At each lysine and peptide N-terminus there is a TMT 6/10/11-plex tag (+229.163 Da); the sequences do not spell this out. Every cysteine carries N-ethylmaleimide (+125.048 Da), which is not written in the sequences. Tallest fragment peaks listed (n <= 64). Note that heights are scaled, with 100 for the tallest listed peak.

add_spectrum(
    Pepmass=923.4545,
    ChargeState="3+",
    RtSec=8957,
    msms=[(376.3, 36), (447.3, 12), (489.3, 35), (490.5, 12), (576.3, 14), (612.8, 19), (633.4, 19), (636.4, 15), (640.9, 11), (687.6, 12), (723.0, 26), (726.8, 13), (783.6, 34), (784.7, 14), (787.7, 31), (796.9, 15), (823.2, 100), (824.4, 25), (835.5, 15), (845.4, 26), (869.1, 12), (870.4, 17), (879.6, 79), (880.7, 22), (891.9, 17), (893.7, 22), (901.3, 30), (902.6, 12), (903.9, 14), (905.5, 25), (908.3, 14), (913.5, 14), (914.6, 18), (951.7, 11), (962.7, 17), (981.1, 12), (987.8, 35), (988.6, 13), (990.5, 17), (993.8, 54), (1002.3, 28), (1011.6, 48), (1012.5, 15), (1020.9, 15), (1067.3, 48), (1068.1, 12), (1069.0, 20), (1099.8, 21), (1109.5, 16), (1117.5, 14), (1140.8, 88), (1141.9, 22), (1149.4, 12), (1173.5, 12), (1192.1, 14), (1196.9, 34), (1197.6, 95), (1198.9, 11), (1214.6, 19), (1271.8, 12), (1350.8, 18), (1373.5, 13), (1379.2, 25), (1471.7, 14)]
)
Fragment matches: 823.2 b13^2; 1140.8 b17^2; 879.6 b14^2; 993.8 b15^2; 1011.6 y5; 1067.3 b16^2; 376.3 y1; 489.3 y2; 1196.9 b18^2; 783.6 y4; 787.7 b12^2; 723.0 b11^2; 870.4 b14-H2O^2; 1012.5 y5+i; 636.4 y3; 784.7 y4+i; 1373.5 b10; 490.5 y2+i; 1173.5 b8; 687.6 b10^2
Top candidate: MTPGCEAEAEAEALCFFIK
How sure: 0.90
Modified residues: only the fixed ones; Monoisotopic mass: 2767.3313 Da; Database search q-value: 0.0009; Residues whose order the peaks leave open: M1-E8, A9-E10

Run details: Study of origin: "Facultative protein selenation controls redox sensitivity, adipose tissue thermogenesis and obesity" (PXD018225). The sample comes from Mus musculus. Peptides were generated by digestion with trypsin. Mass spectrometer LTQ Orbitrap Velos, fragmentation CID. Fragments were measured at unit resolution, so match them within 0.5 m/z.